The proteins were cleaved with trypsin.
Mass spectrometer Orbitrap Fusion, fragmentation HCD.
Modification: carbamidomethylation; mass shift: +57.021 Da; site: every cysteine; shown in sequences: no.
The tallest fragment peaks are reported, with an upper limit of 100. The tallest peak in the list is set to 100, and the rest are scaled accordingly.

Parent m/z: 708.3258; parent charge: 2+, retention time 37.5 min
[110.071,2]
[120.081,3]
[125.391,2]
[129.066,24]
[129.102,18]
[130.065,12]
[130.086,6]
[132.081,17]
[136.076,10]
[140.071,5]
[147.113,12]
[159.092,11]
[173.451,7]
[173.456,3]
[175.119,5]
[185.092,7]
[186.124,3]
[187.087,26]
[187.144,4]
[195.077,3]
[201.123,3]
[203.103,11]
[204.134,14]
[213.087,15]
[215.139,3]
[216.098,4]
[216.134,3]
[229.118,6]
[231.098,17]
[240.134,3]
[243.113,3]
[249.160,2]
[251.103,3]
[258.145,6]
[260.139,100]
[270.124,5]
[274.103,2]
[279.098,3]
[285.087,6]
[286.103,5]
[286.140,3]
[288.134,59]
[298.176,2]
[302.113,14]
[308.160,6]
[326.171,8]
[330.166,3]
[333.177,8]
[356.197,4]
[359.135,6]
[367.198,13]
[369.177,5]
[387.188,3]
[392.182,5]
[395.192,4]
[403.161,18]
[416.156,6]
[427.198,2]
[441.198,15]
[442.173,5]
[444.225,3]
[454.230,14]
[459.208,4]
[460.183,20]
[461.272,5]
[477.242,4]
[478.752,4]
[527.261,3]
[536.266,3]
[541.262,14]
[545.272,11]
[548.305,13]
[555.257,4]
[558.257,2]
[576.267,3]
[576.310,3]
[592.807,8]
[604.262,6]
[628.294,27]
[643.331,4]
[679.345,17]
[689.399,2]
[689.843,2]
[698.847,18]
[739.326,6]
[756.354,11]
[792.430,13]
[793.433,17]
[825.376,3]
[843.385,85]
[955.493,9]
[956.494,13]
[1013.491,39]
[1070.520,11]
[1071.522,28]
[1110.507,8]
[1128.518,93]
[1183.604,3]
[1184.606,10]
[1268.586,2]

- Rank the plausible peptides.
  TWDGISQSSSYGK (99%)

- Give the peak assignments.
  129.10 y1-H2O; 130.09 y1-NH3; 136.08 imm(Y); 147.11 y1; 159.09 imm(W); 186.12 y2-H2O; 201.12 int(IS); 204.13 y2; 216.10 int(SQ); 240.13 int(GIS-H2O); 251.10 int(SY); 258.15 int(GIS); 260.14 a2; 270.12 b2-H2O; 286.14 int(DGI); 288.13 b2; 302.11 int(WD); 359.14 int(WDG); 367.20 y3; 403.16 b3; 442.17 b4-H2O; 454.23 y4; 460.18 b4; 541.26 y5; 555.26 b5-H2O; 628.29 y6; 739.33 y7-NH3; 756.35 y7; 825.38 y8-H2O; 843.39 y8; 1013.49 y10; 1110.51 y11-H2O; 1128.52 y11